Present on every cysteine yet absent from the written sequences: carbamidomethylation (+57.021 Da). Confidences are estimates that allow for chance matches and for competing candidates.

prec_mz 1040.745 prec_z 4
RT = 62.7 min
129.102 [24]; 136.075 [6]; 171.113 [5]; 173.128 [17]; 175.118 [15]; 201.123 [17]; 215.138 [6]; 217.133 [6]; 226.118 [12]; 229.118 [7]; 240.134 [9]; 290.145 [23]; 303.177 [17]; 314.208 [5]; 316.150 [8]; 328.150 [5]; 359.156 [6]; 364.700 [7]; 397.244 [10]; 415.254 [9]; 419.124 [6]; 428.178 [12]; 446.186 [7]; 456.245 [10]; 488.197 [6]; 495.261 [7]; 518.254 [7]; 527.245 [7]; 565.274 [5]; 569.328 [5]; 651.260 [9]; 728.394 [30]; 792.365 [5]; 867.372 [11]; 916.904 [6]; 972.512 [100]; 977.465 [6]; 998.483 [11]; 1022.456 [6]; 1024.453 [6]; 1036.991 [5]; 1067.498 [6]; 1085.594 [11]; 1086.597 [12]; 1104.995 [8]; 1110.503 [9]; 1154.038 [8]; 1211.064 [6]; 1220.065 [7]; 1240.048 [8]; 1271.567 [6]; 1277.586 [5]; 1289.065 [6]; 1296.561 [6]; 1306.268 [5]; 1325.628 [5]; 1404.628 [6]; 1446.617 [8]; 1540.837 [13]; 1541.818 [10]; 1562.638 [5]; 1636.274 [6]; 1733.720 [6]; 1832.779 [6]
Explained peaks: y1 175.118 | y2 290.145 | y4 518.254 | y6 728.394 | y6^2 364.700 | y8 972.512 | y9 1085.594 | y13 1540.837 | y17^2 1036.991 | y19^2 1154.038 | y20^2 1211.064 | y33^3 1306.268 | b3 359.156 | b4 446.186 | b10 1110.503 | b11 1296.561 | b2-H2O 226.118 | b4-H2O 428.178 | b5-H2O 527.245 | int ID-CO 201.123 | int ID 229.118 | int IDS 316.150 | int EPT 328.150 | int CEE 419.124 | int PTEK 456.245 | int PTEKL 569.328 | immonium Y 136.075 | y9 13C 1086.597
Matches:
1. [Carbamyl]-SIDSVEDHLAWSKDINAYNCEEPTEKLPFPIIDDR - 0.90
Formula: C182H275N47O63S
Backbone bonds with an ion: 15 of 34
Protein match: Peroxiredoxin-6 (PRDX6, P30041)
Position in protein: 72-106
Taxon: Homo sapiens

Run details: Material from Homo sapiens was analysed. For these spectra the fragmentation method was HCD.